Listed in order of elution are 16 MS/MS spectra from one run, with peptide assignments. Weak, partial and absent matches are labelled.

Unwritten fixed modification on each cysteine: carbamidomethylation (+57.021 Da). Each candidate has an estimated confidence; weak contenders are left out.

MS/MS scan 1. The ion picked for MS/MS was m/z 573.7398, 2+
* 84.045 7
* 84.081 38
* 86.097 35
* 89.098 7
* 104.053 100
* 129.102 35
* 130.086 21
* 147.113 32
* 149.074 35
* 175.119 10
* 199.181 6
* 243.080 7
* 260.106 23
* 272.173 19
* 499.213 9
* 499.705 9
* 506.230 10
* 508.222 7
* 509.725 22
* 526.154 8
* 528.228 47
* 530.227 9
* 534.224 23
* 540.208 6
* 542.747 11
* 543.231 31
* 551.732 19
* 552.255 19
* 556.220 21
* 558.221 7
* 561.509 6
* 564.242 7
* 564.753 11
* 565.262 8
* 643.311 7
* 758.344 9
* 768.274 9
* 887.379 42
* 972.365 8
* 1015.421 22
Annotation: 147.113 y1 +K, 530.227 y4 +E(na)MT, 643.311 y5 +I, 758.344 y6 +D, 887.379 y7 +E, 508.222 y8^2 +Q, 260.106 b2 +MQ, 768.274 b6, 129.102 y1-H2O, 130.086 y1-NH3, 499.213 y8-H2O^2, 499.705 y8-NH3^2, 243.080 b2-NH3, 84.045 imm E-H2O, 84.081 imm K-NH3, 86.097 imm L/I, 104.053 imm M
First choice: MQEDIEMTK, carrying a sodium ion in place of a proton (+21.982 Da) at an undetermined site (prob. 0.90)

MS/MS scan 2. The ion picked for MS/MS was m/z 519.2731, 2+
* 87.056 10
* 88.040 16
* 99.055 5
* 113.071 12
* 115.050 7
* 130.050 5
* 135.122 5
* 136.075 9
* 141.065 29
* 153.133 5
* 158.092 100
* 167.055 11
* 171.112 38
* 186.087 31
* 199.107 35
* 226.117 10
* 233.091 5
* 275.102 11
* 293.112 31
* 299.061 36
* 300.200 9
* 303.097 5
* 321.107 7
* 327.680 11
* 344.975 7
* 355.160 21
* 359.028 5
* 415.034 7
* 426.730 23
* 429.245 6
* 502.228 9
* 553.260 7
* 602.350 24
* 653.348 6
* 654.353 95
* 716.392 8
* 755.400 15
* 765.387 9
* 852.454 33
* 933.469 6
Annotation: 153.133 y1 +K(+6), 300.200 y2 +F, 429.245 y3 +E, 654.353 y5 +PQ, 327.680 y5^2, 755.400 y6 +T, 852.454 y7 +P, 426.730 y7^2, 186.087 b2 +NA, 135.122 y1-H2O, 87.056 a1, 158.092 a2, 171.112 internal PT-CO, 199.107 internal PT, 226.117 internal PQ, 355.160 internal PQE, 502.228 internal PQEF, 553.260 internal PTPQE
First choice: NAPTPQEFK(+6) (prob. 0.99)
Calculated monoisotopic mass: 1036.5285 Da | Precursor error: +3.0 ppm | Intensity explained: 64% | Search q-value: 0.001 | Protein: Neural cell adhesion molecule 1 (Ncam1, P13595) | Location: 122-130 | Species: Mus musculus | Order not fixed by the main ion series: N1-A2, P5-Q6

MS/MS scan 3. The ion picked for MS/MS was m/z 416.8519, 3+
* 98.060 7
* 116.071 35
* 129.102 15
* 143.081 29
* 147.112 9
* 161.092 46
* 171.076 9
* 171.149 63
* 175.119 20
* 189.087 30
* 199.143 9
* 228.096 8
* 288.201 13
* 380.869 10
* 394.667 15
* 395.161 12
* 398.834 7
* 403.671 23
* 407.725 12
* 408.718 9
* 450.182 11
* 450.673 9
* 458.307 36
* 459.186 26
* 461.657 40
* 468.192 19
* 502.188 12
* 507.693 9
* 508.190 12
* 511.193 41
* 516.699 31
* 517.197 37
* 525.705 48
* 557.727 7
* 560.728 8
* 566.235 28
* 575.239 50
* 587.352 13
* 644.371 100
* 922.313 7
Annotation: no ion series assigned
First choice: unassigned

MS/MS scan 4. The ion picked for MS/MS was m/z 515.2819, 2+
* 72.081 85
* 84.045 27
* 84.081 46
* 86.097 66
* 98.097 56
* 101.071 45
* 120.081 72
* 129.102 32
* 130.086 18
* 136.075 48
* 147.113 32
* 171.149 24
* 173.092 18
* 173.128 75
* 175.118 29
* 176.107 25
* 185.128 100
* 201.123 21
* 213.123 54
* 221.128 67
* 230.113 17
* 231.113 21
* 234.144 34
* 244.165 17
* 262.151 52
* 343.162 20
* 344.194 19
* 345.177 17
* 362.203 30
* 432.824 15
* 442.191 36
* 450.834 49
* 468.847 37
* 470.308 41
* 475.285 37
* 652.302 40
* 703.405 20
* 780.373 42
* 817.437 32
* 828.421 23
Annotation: 147.113 y1 +K, 234.144 y2 +S, 362.203 y3 +Q, 475.285 y4 +I, 703.405 y6 +DI, 817.437 y7 +N, 213.123 b2 +(+26)-VS, 442.191 b4 +ND, 129.102 y1-H2O, 130.086 y1-NH3, 344.194 y3-H2O, 345.177 y3-NH3, 98.097 a1, 185.128 a2, 343.162 internal NDI, 72.081 imm V, 84.045 imm Q-NH3, 84.081 imm K-NH3, 86.097 imm L/I, 101.071 imm Q
First choice: (+26)-VSNDIIQSK (prob. 0.85); or none of these (prob. 0.15)
Calculated monoisotopic mass: 1028.5502 Da | Precursor error: -0.9 ppm | Intensity explained: 52% | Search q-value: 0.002 | Protein: Neural cell adhesion molecule 2 (Ncam2, O35136) | Location: 823-831 | Species: Mus musculus | Order not fixed by the main ion series: V1-S2

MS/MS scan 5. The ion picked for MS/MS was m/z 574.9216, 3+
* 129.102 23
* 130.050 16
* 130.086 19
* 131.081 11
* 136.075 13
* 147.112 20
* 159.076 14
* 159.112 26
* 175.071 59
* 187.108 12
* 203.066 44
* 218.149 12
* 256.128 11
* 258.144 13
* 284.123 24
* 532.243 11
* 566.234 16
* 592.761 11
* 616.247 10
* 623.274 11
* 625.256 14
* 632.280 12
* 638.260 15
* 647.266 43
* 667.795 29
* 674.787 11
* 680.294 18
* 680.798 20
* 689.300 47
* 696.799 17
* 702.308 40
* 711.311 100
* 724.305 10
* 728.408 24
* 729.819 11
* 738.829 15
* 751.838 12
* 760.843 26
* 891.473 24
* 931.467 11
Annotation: 147.112 y1 +K, 632.280 y12^2, 667.795 y13^2 +A, 711.311 y14^2 +S, 760.843 y15^2 +V, 203.066 b2 +DS, 129.102 y1-H2O, 130.086 y1-NH3, 623.274 y12-H2O^2, 702.308 y14-H2O^2, 751.838 y15-H2O^2, 284.123 b3-H2O, 175.071 a2, 131.081 internal SA-CO, 159.076 internal SA, 159.112 internal SV-CO, 187.108 internal SV, 258.144 internal VSA, 136.075 imm Y
First choice: DSVSAAEVGTGQYATTK, carrying a calcium ion in place of two protons (+37.947 Da) at an undetermined site (prob. 0.40); or none of these (prob. 0.60)

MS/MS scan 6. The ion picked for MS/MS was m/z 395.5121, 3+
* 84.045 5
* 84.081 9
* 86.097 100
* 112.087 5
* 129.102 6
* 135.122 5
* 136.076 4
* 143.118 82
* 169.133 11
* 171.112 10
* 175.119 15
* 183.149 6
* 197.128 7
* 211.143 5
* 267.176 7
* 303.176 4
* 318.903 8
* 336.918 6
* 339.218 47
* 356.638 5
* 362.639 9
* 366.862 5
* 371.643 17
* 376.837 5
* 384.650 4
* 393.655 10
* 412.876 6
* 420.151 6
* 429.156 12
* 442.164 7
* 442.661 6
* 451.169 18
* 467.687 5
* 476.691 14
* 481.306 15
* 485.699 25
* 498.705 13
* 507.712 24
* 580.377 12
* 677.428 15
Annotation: 175.119 y1 +R, 303.176 y2 +Q, 393.655 y7^2, 451.169 y8^2 +D, 507.712 y9^2 +I, 171.112 b2 +GI, 384.650 y7-H2O^2, 442.164 y8-H2O^2, 498.705 y9-H2O^2, 143.118 a2, 84.045 imm Q-NH3, 86.097 imm L/I, 112.087 imm R-NH3
First choice: GIIDSTAGEQR with a calcium ion in place of two protons (+37.947 Da); the site is not settled (prob. 0.90)
Protein: Plasma membrane calcium-transporting ATPase 4 (Atp2b4, Q6Q477) | Location: 768-778 | Species: Mus musculus

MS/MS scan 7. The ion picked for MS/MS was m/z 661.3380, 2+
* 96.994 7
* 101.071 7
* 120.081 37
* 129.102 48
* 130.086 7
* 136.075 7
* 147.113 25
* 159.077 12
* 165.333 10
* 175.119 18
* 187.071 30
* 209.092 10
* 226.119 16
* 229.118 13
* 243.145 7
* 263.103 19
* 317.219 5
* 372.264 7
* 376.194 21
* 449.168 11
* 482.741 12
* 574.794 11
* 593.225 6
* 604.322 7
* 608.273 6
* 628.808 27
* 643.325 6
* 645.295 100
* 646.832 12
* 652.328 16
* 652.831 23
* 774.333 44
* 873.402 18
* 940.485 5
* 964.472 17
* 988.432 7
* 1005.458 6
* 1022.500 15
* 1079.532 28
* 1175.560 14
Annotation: 147.113 y1 +K, 317.219 y3 +GI, 1022.500 y10, 1079.532 y11 +G, 604.322 y12^2 +K, 243.145 b2 +NK, 1005.458 b10, 1175.560 b12 +GI, 129.102 y1-H2O, 130.086 y1-NH3, 226.119 b2-NH3, 988.432 b10-NH3, 652.328 p-H2O^2, 652.831 p-NH3^2
First choice: NKGPSPVSSEGIK with a sodium ion in place of a proton (+21.982 Da); the site is not settled (prob. 0.40); or none of these (prob. 0.60)

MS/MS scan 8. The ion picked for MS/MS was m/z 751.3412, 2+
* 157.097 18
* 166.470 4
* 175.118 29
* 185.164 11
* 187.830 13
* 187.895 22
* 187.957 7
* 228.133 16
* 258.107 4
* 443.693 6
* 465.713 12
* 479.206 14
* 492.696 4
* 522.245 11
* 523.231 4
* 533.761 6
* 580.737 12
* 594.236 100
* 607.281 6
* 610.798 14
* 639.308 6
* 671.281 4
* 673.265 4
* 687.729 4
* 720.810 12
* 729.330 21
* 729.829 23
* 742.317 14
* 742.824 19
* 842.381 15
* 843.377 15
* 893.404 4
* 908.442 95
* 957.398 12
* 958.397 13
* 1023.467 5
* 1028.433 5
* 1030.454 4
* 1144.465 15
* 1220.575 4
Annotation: 175.118 y1 +R, 908.442 y8, 1023.467 y9 +D, 479.206 b4, 594.236 b5 +D, 185.164 a2, 742.824 p-NH3^2
First choice: VLEDDPEAAYTTR plus a sodium ion in place of a proton (+21.982 Da), site not determined (prob. 0.30); or none of these (prob. 0.70)

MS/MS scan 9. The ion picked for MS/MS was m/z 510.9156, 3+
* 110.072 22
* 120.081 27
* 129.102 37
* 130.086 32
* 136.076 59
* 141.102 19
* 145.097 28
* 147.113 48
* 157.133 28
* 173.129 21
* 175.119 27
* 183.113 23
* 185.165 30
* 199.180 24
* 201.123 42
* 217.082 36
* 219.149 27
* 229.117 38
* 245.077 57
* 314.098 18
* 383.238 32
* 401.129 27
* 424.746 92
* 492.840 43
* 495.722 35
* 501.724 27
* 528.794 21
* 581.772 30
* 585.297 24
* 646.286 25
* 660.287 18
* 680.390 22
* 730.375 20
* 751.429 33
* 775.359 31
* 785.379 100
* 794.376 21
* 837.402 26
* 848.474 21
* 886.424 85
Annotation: 147.113 y1 +K, 383.238 y3 +HV, 585.297 y5 +SD, 785.379 y7 +GE(me), 886.424 y8 +T, 229.117 b2 +ID, 129.102 y1-H2O, 130.086 y1-NH3, 201.123 a2, 110.072 imm H
First choice: IDESSLTGE(me)SDHVK (prob. 0.40); or none of these (prob. 0.60)

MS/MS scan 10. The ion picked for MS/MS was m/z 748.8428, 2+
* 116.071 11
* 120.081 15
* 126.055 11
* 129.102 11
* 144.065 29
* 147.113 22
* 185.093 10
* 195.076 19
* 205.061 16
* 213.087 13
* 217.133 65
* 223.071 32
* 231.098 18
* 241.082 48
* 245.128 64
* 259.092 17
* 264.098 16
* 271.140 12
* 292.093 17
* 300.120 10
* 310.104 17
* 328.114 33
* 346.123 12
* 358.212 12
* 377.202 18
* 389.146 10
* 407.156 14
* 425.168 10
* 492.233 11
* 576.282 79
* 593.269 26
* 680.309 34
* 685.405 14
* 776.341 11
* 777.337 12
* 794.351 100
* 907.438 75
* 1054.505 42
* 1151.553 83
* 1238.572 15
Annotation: 147.113 y1 +K, 377.202 y3 +TE, 492.233 y4 +D, 680.309 y6 +ST, 794.351 y7 +N, 907.438 y8 +I, 1054.505 y9 +F, 1151.553 y10 +P, 576.282 y10^2, 259.092 b2 +(ac)-ES, 346.123 b3 +S, 129.102 y1-H2O, 776.341 y7-H2O, 241.082 b2-H2O, 328.114 b3-H2O, 425.168 b4-H2O, 144.065 a1, 231.098 a2, 185.093 internal SP, 217.133 internal PF-CO, 245.128 internal PF, 358.212 internal PFI, 120.081 imm F
First choice: (ac)-ESSPFINSTDTEK (prob. 0.85); or none of these (prob. 0.15)
Calculated monoisotopic mass: 1495.6678 Da | Precursor error: +2.1 ppm | Intensity explained: 75% | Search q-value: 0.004 | Protein: Solute carrier family 12 member 5 (Slc12a5, Q91V14) | Location: 47-59 | Species: Mus musculus | Order not fixed by the main ion series: E1-S2, S8-T9, T11-E12

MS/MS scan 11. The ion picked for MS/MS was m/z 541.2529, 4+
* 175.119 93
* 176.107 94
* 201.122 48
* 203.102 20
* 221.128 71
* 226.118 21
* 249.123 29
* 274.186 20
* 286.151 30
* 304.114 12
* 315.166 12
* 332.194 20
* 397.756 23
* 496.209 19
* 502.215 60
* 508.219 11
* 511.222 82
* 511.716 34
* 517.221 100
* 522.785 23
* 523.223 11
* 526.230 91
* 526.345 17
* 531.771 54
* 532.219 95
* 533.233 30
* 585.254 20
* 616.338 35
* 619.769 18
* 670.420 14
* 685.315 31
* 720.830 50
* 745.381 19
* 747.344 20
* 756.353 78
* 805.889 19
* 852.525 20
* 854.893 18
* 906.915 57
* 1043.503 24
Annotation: 332.194 y3 +NAK, 616.338 y6 +GVQ, 745.381 y7 +E, 685.315 y12^2, 720.830 y13^2 +A, 756.353 y14^2 +A, 805.889 y15^2 +V, 906.915 y17^2 +SD, 249.123 b2 +FT, 201.122 y2-NH3, 315.166 y3-NH3, 619.769 y11-H2O^2, 747.344 y14-H2O^2, 854.893 y16-NH3^2, 221.128 a2, 304.114 internal TSD
First choice: FTTSDVAAIETDKEGVQNAK plus a calcium ion in place of two protons (+37.947 Da), site not determined (prob. 0.40); or none of these (prob. 0.60)

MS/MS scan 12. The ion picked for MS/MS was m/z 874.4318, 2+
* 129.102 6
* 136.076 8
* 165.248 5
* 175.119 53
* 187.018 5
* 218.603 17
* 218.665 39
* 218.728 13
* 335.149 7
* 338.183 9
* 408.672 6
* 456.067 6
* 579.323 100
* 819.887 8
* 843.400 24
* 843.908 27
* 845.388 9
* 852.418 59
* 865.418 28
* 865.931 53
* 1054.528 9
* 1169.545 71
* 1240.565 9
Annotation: no ion series assigned
First choice: none found

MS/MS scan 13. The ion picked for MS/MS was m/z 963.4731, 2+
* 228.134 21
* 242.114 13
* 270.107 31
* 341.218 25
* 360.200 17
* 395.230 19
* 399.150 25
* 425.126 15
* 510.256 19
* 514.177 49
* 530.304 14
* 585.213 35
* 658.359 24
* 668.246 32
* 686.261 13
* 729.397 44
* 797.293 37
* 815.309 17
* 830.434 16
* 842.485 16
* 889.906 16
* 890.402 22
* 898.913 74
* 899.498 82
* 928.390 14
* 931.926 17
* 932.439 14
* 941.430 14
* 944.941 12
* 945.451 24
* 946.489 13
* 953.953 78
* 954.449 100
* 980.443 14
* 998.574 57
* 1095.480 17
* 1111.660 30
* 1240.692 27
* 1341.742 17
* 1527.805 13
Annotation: 360.200 y3 +NAR, 530.304 y5 +AV, 658.359 y6 +Q, 729.397 y7 +A, 842.485 y8 +L, 899.498 y9 +G, 998.574 y10 +V, 1111.660 y11 +L, 1240.692 y12 +E, 1341.742 y13 +T, 1527.805 y15 +DA, 270.107 b2 +(+26)-NE, 399.150 b3 +E, 514.177 b4 +D, 585.213 b5 +A, 686.261 b6 +T, 815.309 b7 +E, 928.390 b8 +L, 668.246 b6-H2O, 797.293 b7-H2O, 242.114 a2, 341.218 internal VGLA
First choice: (+26)-NEEDATELVGLAQAVNAR (prob. 0.90)
Calculated monoisotopic mass: 1924.9490 Da | Precursor error: -9.0 ppm | Intensity explained: 56% | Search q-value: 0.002 | Protein: Ubiquitin-like modifier-activating enzyme 1 (Uba1, Q02053) | Location: 351-368 | Species: Mus musculus | Order not fixed by the main ion series: N1-E2, A14-V15, N16-R18

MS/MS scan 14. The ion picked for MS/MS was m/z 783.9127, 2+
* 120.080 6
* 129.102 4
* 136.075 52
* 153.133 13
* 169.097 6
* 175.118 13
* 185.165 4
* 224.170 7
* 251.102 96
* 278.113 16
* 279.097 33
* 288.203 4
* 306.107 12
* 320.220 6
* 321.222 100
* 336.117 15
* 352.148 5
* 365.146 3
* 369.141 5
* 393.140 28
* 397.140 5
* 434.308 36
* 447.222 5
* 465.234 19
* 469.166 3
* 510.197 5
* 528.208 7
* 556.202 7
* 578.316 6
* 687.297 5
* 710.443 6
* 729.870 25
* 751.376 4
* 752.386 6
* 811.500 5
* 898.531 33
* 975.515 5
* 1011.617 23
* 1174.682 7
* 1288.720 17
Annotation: 153.133 y1 +K(+6), 224.170 y2 +A, 321.222 y3 +P, 434.308 y4 +L, 811.500 y7 +TYI, 898.531 y8 +S, 1011.617 y9 +L, 1174.682 y10 +Y, 1288.720 y12 +GG, 279.097 b2 +DY, 336.117 b3 +G, 393.140 b4 +G, 556.202 b5 +Y, 251.102 a2, 365.146 a4, 528.208 a5, 169.097 internal PA, 278.113 internal YGG, 352.148 internal STY, 465.234 internal YLST, 136.075 imm Y
First choice: DYGGYLSTYILPAK(+6) (prob. 0.99)
Calculated monoisotopic mass: 1565.8073 Da | Precursor error: +2.3 ppm | Intensity explained: 81% | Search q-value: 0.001 | Protein: A-type potassium channel modulatory protein DPP6 (Dpp6, Q9Z218) | Location: 651-664 | Species: Mus musculus | Order not fixed by the main ion series: D1-Y2, T8-I10

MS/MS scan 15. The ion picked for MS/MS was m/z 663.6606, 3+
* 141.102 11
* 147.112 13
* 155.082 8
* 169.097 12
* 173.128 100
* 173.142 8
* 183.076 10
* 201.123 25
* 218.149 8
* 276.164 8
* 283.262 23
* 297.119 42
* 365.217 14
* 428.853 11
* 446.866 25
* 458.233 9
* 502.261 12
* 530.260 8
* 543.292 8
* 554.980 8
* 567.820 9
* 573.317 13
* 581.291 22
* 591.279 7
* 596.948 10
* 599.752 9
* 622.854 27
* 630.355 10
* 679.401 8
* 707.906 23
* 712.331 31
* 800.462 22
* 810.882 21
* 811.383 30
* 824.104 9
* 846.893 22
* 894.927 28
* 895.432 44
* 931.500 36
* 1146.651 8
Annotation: 147.112 y1 +K, 218.149 y2 +A, 365.217 y3 +F, 581.291 y5 +TD, 712.331 y6 +M, 810.882 y14^2, 894.927 y16^2 +PA, 201.123 b2 +SL, 173.128 a2, 811.383 y14^2+i, 895.432 y16^2+i
First choice: SLPASLVEPDFVMTDFAK + a sodium ion in place of a proton (+21.982 Da) (site open) (prob. 0.40); or none of these (prob. 0.60)

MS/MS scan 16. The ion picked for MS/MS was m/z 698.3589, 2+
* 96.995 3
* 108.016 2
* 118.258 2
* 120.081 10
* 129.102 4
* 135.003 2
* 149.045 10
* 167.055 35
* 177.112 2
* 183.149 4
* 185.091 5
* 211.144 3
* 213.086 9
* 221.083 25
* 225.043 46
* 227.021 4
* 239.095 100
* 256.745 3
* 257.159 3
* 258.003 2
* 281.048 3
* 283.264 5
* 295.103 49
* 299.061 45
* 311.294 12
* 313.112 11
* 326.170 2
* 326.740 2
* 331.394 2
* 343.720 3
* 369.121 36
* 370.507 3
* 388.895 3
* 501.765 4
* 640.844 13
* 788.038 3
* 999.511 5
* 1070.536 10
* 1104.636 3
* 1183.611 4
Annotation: 999.511 y8, 1070.536 y9 +A, 1183.611 y10 +L, 640.844 y11^2 +P, 213.086 b2 +DP, 326.170 b3 +L, 501.765 b9^2, 185.091 a2, 120.081 imm F
First choice: DPLADLNIKDFL plus a sodium ion in place of a proton (+21.982 Da), site not determined (prob. 0.40); or none of these (prob. 0.60)

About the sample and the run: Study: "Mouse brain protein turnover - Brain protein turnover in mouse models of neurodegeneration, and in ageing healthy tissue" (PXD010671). The sample was obtained from Mus musculus. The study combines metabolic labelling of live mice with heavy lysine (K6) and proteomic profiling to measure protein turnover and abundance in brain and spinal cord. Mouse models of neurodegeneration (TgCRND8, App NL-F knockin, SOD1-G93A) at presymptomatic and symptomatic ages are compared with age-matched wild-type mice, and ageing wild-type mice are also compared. The sample: medium: heavy lysine (13C6-lysine) diet. Protein cleavage by trypsin. Fragmentation by HCD; spectra measured on Q Exactive.